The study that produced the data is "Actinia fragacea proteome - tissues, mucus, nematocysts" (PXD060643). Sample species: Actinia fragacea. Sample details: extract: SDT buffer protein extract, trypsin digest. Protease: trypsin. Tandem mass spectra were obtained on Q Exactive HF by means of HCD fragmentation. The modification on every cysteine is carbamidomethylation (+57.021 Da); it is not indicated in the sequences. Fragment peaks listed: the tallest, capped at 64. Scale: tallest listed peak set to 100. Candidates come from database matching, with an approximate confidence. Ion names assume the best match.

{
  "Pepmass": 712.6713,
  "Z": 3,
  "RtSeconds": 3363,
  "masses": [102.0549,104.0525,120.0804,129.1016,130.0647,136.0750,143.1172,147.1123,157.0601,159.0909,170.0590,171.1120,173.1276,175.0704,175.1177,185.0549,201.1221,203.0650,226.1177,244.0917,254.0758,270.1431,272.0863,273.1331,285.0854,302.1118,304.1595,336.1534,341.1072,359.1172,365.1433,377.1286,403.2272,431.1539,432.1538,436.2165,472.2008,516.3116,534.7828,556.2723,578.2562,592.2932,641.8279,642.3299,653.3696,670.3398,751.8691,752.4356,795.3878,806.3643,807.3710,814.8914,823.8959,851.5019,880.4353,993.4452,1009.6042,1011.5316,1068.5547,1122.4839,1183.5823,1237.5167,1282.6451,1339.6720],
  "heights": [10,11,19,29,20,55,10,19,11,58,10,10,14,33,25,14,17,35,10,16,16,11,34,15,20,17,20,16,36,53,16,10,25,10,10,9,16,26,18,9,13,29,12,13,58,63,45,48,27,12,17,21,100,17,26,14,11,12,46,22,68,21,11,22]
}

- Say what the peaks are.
  102.0549  imm. E
136.0750  imm. Y
143.1172  int LG-CO
171.1120  int LG
173.1276  int SL-CO
175.0704  a(2)
175.1177  y(1)
185.0549  b(2)-H2O
201.1221  int SL
203.0650  b(2)
272.0863  b(3)-H2O
304.1595  y(2)
359.1172  b(4)-H2O
365.1433  int GSYG
377.1286  b(4)
403.2272  y(3)
432.1538  int VDGC
472.2008  b(5)-H2O
516.3116  y(4)
534.7828  y(9)++
592.2932  y(10)++
641.8279  y(11)++
642.3299  y(11)++ iso1
653.3696  y(5)
670.3398  y(12)++
751.8691  y(13)++
752.4356  y(6)
795.3878  y(14)++
814.8914  y(15)-H2O++
823.8959  y(15)++
851.5019  y(7)
880.4353  y(16)++
1011.5316  y(8)
1068.5547  y(9)
1183.5823  y(10)
1282.6451  y(11)
1339.6720  y(12)

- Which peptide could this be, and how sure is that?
  DSSSLGSYGVDGCVVHLVER (0.99)

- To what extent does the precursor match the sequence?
  Theory gives m/z 712.6724; the error is then -1.5 ppm.